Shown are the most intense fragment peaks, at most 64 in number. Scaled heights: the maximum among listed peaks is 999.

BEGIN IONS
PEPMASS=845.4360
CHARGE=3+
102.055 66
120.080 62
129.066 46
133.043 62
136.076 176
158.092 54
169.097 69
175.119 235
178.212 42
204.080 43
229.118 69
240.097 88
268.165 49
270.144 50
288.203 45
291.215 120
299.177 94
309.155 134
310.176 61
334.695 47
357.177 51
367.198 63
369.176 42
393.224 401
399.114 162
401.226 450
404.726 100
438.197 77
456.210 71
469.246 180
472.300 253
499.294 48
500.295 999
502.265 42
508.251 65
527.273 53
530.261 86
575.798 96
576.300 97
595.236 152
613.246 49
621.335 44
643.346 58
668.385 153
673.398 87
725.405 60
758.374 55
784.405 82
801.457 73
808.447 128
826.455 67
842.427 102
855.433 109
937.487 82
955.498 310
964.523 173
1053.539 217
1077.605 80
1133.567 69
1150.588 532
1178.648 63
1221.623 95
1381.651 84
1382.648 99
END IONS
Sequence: (itraq4)-AANVPAGTEVVC(cam)APPTAYIDFAR, probability 99%
Modified residues: an iTRAQ 4-plex tag on the N-terminus and carbamidomethylation on C12 | Elemental formula: C110[13C]3H176N29[15N]O34S | Calculated mass: 2533.2757 Da | Mass error: +4.1 ppm | Bond coverage: 16 of 22 | Protein match: Triosephosphate isomerase (Tpi1, P17751) | Location: 31-53 | Organism: Mus musculus | Neutral mass: 2533.286 Da
Annotation:
175.119  y1 +R
393.224  y3 +FA
508.251  y4 +D
621.335  y5 +I
784.405  y6 +Y
855.433  y7 +A
1053.539  y9 +PT
527.273  y9 2+
1150.588  y10 +P
575.798  y10 2+
1221.623  y11 +A
1381.651  y12 +C(cam)
401.226  b3 +(itraq4)-AAN
500.295  b4 +V
668.385  b6 +PA
725.405  b7 +G
826.455  b8 +T
955.498  b9 +E
158.092  y1-NH3
1133.567  y10-NH3
808.447  b8-H2O
937.487  b9-H2O
472.300  a4
129.066  int AG
169.097  int PA
229.118  int EV
268.165  int VPA
270.144  int PTA
367.198  int APPT
456.210  int PAGTE
530.261  int PPTAY
643.346  int PPTAYI
102.055  imm E
120.080  imm F
133.043  imm C(cam)
136.076  imm Y
576.300  y10 2+ iso1
1382.648  y12 iso1

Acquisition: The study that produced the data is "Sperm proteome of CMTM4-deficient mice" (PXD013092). Taxonomy: Mus musculus. Sample conditions: material: sperm; itraq mix: Cmtm4 knockout and wild type. Proteins were cut into peptides with trypsin. Instrument | Q Exactive.